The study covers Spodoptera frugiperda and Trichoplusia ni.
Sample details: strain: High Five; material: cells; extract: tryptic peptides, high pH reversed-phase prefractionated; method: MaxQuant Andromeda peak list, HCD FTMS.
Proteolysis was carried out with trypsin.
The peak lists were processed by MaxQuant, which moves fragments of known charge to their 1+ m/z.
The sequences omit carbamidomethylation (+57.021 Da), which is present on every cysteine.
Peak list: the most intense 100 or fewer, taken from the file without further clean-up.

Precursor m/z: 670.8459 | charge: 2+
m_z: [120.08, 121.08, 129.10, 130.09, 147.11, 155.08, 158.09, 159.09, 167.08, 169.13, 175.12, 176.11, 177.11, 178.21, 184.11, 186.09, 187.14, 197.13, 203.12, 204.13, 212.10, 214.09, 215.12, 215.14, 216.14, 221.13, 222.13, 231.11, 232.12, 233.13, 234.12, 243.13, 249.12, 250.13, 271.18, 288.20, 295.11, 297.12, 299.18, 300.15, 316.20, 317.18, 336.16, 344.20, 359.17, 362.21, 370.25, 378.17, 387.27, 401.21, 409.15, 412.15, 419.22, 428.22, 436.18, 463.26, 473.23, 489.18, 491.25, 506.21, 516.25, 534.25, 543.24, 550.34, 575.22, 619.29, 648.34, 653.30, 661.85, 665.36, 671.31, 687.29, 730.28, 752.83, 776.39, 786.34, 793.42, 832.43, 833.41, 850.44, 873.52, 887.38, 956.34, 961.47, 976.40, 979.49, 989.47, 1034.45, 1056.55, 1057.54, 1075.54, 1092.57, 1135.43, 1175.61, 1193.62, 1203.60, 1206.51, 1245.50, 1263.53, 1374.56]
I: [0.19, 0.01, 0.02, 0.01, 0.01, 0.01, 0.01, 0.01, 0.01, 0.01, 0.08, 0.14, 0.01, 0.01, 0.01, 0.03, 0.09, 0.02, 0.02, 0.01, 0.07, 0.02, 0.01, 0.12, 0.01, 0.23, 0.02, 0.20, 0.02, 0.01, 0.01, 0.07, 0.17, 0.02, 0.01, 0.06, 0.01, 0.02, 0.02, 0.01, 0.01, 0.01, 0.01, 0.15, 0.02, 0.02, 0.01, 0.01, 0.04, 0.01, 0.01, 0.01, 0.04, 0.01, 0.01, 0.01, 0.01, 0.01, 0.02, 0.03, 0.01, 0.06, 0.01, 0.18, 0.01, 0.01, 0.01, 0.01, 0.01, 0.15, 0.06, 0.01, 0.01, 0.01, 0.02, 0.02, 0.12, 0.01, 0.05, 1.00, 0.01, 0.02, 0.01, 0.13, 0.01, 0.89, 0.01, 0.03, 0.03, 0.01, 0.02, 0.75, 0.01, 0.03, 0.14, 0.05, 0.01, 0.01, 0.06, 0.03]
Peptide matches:
1) FTLEGQDYVLR | near certain
Formula: C61H93N15O19; Precursor mass error: +0.0 ppm; Bond coverage: 10 of 10; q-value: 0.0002; Neutral mass: 1339.677 Da; Order not shown by the fragments: none
Fragment matches: [(120.08, "Imm-F"), (121.08, "Imm-F isotope"), (158.09, "y1-NH3"), (175.12, "y1"), (187.14, "internal TL-CO"), (197.13, "internal TL-H2O"), (215.14, "internal TL"), (216.14, "internal TL isotope"), (221.13, "a2"), (222.13, "a2 isotope"), (231.11, "b2-H2O"), (232.12, "b2-H2O isotope"), (243.13, "internal LE"), (249.12, "b2"), (250.13, "b2 isotope"), (271.18, "y2-NH3"), (288.20, "y2"), (300.15, "internal LEG"), (344.20, "b3-H2O"), (362.21, "b3"), (370.25, "y3-NH3"), (378.17, "internal DYV"), (387.27, "y3"), (463.26, "a4"), (491.25, "b4"), (550.34, "y4"), (648.34, "y5-NH3"), (661.85, "precursor-H2O++"), (665.36, "y5"), (776.39, "y6-NH3"), (793.42, "y6"), (832.43, "y7-H2O"), (833.41, "y7-NH3"), (850.44, "y7"), (961.47, "y8-H2O"), (979.49, "y8"), (1075.54, "y9-NH3"), (1092.57, "y9"), (1175.61, "y10-H2O"), (1193.62, "y10")]